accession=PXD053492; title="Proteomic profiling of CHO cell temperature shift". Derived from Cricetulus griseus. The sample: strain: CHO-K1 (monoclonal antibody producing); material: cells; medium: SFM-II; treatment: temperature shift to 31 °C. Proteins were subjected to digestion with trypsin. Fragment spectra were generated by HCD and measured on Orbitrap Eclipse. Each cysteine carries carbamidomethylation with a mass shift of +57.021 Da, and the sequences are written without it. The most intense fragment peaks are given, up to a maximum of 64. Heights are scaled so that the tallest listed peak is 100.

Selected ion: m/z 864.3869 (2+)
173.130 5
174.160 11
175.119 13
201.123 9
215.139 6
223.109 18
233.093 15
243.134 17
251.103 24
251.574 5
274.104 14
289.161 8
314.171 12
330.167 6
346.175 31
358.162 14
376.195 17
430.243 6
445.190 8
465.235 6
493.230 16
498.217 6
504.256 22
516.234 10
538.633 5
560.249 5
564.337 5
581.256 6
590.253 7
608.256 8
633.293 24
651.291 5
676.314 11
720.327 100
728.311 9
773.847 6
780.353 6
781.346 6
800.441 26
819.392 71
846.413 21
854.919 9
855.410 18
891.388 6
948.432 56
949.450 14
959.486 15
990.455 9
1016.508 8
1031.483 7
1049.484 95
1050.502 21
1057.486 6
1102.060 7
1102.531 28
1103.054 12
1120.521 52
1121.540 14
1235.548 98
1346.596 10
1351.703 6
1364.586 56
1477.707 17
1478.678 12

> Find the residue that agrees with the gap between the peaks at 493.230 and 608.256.
The interval measures 115.026 and matches aspartate (D), residue mass 115.027.

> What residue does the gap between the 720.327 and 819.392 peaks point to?
The spacing of 99.065 matches valine (V), whose residue mass is 99.068.

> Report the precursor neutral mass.
1726.759 Da, the result of (m/z minus 1.00728) times 2.

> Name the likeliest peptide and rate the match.
YSLEDATEVSEQSNR - 0.99

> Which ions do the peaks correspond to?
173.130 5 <internal-SL-CO>
174.160 11 <?>
175.119 13 <y(1)>
201.123 9 <internal-SL>
215.139 6 <internal-LE-CO>
223.109 18 <a(2)>
233.093 15 <b(2)-H2O>
243.134 17 <internal-LE>
251.103 24 <b(2)>
251.574 5 <?>
274.104 14 <?>
289.161 8 <y(2)>
314.171 12 <?>
330.167 6 <internal-SLE>
346.175 31 <b(3)-H2O>
358.162 14 <internal-LED>
376.195 17 <y(3)>
430.243 6 <?>
445.190 8 <internal-SLED>
465.235 6 <a(4)>
493.230 16 <b(4)>
498.217 6 <?>
504.256 22 <y(4)>
516.234 10 <y(9)-H2O^2+>
538.633 5 <?>
560.249 5 <?>
564.337 5 <?>
581.256 6 <?>
590.253 7 <b(5)-H2O>
608.256 8 <b(5)>
633.293 24 <y(5)>
651.291 5 <?>
676.314 11 <?>
720.327 100 <y(6)>
728.311 9 <?>
773.847 6 <y(14)-H2O^2+>
780.353 6 <b(7)>
781.346 6 <?>
800.441 26 <?>
819.392 71 <y(7)>
846.413 21 <?>
854.919 9 <?>
855.410 18 <?>
891.388 6 <?>
948.432 56 <y(8)>
949.450 14 <?>
959.486 15 <?>
990.455 9 <b(9)-H2O>
1016.508 8 <?>
1031.483 7 <y(9)-H2O>
1049.484 95 <y(9)>
1050.502 21 <?>
1057.486 6 <?>
1102.060 7 <?>
1102.531 28 <?>
1103.054 12 <?>
1120.521 52 <y(10)>
1121.540 14 <?>
1235.548 98 <y(11)>
1346.596 10 <y(12)-H2O>
1351.703 6 <?>
1364.586 56 <y(12)>
1477.707 17 <?>
1478.678 12 <?>

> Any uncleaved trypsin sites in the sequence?
No site was missed.

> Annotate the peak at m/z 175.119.
The identity of the m/z 175.119 peak is y(1): the last residue (R), charge 1+.